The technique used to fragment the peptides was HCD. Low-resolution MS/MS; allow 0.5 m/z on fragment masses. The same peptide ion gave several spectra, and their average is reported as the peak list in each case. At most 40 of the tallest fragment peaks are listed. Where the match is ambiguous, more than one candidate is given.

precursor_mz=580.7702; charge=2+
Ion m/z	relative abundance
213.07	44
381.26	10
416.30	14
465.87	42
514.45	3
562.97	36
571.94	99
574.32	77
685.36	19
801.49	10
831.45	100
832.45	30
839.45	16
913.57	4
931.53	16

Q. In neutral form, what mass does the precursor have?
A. 1159.526 Da, obtained as 2 × (m/z − 1.00728).

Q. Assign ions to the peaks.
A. 574.32 = y4, 831.45 = y6, 416.30 = y6 2+, 465.87 = y7 2+, 839.45 = b7, 685.36 = y5-NH3, 913.57 = y7-NH3, 213.07 = b2-H2O, 571.94 = prec-H2O 2+, 832.45 = y6 iso1

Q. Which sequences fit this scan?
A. {"ETVEQHDFR": "99%"}